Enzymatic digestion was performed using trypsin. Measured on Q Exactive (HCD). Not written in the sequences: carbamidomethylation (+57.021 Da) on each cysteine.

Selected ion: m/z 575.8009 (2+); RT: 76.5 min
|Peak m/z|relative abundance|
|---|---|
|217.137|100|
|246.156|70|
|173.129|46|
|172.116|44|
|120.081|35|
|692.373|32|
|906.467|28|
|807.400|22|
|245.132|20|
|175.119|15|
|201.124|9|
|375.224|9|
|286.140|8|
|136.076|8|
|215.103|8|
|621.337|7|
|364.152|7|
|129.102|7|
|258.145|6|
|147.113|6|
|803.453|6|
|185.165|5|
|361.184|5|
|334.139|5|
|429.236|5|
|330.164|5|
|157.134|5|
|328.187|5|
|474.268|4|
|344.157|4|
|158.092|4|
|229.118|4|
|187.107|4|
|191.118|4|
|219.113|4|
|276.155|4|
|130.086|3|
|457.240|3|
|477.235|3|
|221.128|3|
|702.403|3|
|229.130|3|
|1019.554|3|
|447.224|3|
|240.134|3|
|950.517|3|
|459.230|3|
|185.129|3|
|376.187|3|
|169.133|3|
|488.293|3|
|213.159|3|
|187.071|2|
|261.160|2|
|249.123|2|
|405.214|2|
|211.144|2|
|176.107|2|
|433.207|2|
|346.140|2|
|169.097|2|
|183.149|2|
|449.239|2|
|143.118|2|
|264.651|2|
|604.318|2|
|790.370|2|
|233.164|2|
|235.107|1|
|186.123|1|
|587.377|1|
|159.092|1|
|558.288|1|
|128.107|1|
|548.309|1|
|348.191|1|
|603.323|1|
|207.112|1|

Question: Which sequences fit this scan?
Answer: {"MIVDAFLDAR": "confident"}

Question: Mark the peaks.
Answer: 217.137 is a2 | 246.156 is y2 | 120.081 is Imm-F | 692.373 is y6 | 906.467 is y8 | 807.400 is y7 | 245.132 is b2 | 175.119 is y1 | 201.124 is internal LD-CO | 286.140 is internal VDA | 215.103 is internal VD | 621.337 is y5 | 185.165 is internal IV-CO | 361.184 is y3 | 334.139 is internal DAF | 328.187 is internal IVD | 474.268 is y4 | 344.157 is y3-NH3 | 158.092 is y1-NH3 | 229.118 is internal LD | 187.107 is internal VD-CO | 191.118 is internal AF-CO | 219.113 is internal AF | 457.240 is y4-NH3 | 229.130 is y2-NH3 | 1019.554 is y9 | 447.224 is internal DAFL | 459.230 is b4 | 376.187 is internal FLD | 213.159 is internal IV | 187.071 is internal DA | 261.160 is internal FL | 433.207 is internal VDAF | 790.370 is y7-NH3 | 233.164 is internal FL-CO | 603.323 is y5-H2O

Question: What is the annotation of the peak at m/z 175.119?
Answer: The peak at m/z 175.119 is the ion y1, which here means the last residue (R), charge 1+.